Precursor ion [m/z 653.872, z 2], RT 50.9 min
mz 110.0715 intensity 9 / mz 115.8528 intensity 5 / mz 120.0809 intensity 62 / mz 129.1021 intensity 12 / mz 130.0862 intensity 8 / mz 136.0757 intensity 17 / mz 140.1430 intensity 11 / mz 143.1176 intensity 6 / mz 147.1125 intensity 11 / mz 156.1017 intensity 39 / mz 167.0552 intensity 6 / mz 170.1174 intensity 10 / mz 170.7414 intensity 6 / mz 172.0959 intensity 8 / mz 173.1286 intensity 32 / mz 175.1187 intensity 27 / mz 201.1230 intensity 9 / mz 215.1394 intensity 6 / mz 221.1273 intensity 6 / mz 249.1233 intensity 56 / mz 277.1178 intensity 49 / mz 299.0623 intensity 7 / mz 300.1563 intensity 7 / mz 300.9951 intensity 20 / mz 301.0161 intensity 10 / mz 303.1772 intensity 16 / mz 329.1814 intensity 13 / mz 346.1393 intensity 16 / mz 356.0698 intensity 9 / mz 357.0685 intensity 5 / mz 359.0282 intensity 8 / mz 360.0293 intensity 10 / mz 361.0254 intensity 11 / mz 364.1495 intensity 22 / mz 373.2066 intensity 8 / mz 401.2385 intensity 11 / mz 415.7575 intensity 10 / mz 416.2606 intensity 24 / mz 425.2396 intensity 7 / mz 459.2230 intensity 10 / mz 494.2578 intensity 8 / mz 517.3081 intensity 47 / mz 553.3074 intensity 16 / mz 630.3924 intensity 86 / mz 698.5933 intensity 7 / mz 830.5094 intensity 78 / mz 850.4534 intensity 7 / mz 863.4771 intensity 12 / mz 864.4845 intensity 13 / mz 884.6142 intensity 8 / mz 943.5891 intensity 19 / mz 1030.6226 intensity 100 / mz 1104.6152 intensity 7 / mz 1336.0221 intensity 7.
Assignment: FESLK(+72.02)LTIQR
Chance of being right: 0.90
Close rivals: none found
Chemical formula: C59H99N15O18
Intensity explained: 66%
Bond coverage: 8 of 9
Residues the ladder does not order: F1-E2
Matched peaks:
120.08 → immonium F
173.13 → int(SL-28)
175.12 → y1
201.12 → int(SL)
215.14 → int(LT)
249.12 → a2
277.12 → b2
303.18 → y2
346.14 → b3-18
364.15 → b3
401.24 → int(SLK(+72.02))
415.76 → y6^2
416.26 → y3
459.22 → b4-18
517.31 → y4
630.39 → y5
830.51 → y6
943.59 → y7
1030.62 → y8

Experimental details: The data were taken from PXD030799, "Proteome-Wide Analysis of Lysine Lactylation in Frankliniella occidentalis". Organism: Frankliniella sp. BIOUG14947-G11. Survey of lysine lactylation across the proteome of the western flower thrips, a vector of plant viruses. Whole thrips proteins were digested and lactylated peptides were enriched with an anti-lactyllysine antibody; there are no experimental groups. Whole thrips ground in liquid nitrogen, urea lysis, TCA precipitation, trypsin digestion, anti-L-lactyllysine antibody immunoaffinity enrichment; nanoLC reversed-phase C18, 60 min gradient, Orbitrap data-dependent MS/MS (HCD). Experimental condition: material: whole insect; extract: anti-lactyllysine immunoaffinity enrichment. Proteins were cut into peptides with trypsin. For these measurements the instrument was Q Exactive HF and fragmentation was done by HCD.